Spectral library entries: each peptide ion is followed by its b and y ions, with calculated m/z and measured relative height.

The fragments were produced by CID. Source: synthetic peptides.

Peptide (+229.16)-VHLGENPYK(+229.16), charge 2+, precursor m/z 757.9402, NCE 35
[636.392, 1.000] = y3
[936.499, 0.970] = y6
[879.489, 0.720] = b6
[1049.583, 0.680] = y7
[466.298, 0.550] = b2
[1186.642, 0.510] = y8
[376.276, 0.480] = y1
[593.825, 0.480] = y8^2+
[579.382, 0.390] = b3
[750.435, 0.310] = y4
[329.239, 0.300] = b1
[539.339, 0.150] = y2
[1139.605, 0.150] = b8
[765.446, 0.110] = b5
[488.774, 0.070] = b7^2+
[375.721, 0.060] = y4^2+
[525.295, 0.050] = y7^2+
[976.541, 0.030] = b7
[440.248, 0.020] = b6^2+
[570.306, 0.020] = b8^2+
[468.753, 0.010] = y6^2+

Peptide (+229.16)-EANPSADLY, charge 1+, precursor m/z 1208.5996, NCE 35
[1027.526, 1.000] = b8
[914.442, 0.570] = b7
[544.293, 0.160] = b3
[799.415, 0.060] = b6
[728.378, 0.040] = b5
[430.250, 0.030] = b2
[359.213, 0.020] = b1
[641.346, 0.020] = b4
[665.314, 0.020] = y6

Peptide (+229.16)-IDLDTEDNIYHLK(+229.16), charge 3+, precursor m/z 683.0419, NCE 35
[626.419, 1.000] = y3
[489.360, 0.980] = y2
[376.276, 0.860] = y1
[789.482, 0.640] = y4
[779.883, 0.360] = b11^2+
[508.808, 0.330] = y6^2+
[836.425, 0.320] = b12^2+
[1031.509, 0.320] = b7
[1145.552, 0.290] = b8
[313.713, 0.220] = y3^2+
[458.281, 0.220] = b2
[1258.636, 0.220] = b9
[795.422, 0.200] = y11^2+
[395.245, 0.180] = y4^2+
[916.482, 0.170] = b6
[1421.700, 0.170] = b10
[566.322, 0.160] = y7^2+
[787.440, 0.160] = b5
[571.365, 0.150] = b3
[852.936, 0.150] = y12^2+
[630.843, 0.140] = y8^2+
[686.392, 0.120] = b4
[902.566, 0.110] = y5
[343.254, 0.100] = b1
[451.787, 0.070] = y5^2+
[738.880, 0.070] = y10^2+
[1016.609, 0.030] = y6
[1260.679, 0.030] = y8
[245.184, 0.020] = y2^2+

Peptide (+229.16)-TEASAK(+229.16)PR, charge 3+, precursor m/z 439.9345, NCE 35
[523.816, 1.000] = b6^2+
[429.772, 0.640] = y6^2+
[460.260, 0.200] = b2
[572.342, 0.180] = b7^2+
[272.172, 0.090] = y2
[494.293, 0.080] = y7^2+
[175.119, 0.070] = y1
[331.218, 0.050] = b1
[350.737, 0.040] = y4^2+
[394.253, 0.040] = y5^2+
[531.298, 0.040] = b3
[618.330, 0.030] = b4
[315.218, 0.020] = y3^2+
[629.430, 0.020] = y3
[689.367, 0.020] = b5

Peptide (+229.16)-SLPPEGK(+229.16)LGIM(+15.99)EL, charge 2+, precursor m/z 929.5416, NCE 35
[863.994, 1.000] = b12^2+
[714.902, 0.882] = y11^2+
[1428.797, 0.882] = y11
[430.286, 0.824] = b2
[725.955, 0.706] = b10^2+
[799.473, 0.471] = b11^2+
[640.903, 0.353] = b8^2+
[753.434, 0.353] = b5
[669.413, 0.294] = b9^2+
[1105.649, 0.294] = y8
[317.202, 0.235] = b1
[521.264, 0.118] = y4
[584.361, 0.118] = b7^2+
[771.444, 0.118] = y12^2+
[1331.744, 0.118] = y10
[1337.819, 0.118] = b9
[1167.714, 0.059] = b7
[1280.798, 0.059] = b8

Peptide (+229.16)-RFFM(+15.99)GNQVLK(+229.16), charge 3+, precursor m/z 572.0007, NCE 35
[489.360, 1.000] = y2
[613.321, 0.529] = b8^2+
[376.276, 0.353] = y1
[588.428, 0.294] = y3
[563.787, 0.177] = b7^2+
[499.758, 0.118] = b6^2+
[517.797, 0.118] = y7^2+
[716.487, 0.118] = y4
[669.863, 0.059] = b9^2+